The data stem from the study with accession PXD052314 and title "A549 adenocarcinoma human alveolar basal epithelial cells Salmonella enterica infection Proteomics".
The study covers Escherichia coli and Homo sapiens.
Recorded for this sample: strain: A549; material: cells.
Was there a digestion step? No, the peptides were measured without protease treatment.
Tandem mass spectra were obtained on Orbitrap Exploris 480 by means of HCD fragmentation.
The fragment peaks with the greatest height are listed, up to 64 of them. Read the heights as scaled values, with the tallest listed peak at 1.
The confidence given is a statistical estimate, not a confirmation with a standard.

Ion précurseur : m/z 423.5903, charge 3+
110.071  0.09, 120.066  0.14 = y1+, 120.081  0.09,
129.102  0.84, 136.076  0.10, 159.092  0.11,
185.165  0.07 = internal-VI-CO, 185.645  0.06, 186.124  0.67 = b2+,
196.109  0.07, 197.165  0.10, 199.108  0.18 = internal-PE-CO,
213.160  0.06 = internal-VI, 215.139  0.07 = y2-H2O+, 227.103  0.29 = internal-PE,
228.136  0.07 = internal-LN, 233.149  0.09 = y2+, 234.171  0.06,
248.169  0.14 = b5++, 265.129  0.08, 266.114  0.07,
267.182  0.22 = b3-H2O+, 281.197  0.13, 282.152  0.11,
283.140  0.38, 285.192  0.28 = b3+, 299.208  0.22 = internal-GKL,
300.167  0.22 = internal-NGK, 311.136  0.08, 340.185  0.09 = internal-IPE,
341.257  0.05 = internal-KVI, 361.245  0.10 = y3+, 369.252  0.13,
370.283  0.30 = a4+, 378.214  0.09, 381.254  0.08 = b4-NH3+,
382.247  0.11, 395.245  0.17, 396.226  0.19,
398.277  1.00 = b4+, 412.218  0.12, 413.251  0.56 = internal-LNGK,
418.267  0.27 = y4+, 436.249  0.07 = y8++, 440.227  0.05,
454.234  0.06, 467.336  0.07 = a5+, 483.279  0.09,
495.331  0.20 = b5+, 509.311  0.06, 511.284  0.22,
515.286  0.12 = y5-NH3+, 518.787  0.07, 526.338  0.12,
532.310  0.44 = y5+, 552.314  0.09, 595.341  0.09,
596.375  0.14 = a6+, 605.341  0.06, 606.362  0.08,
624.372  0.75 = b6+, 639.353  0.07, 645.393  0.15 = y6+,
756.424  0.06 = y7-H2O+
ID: GKVIPELNGKLT
Certainty: low
Not ruled out: GKVLPELNGKLT (low)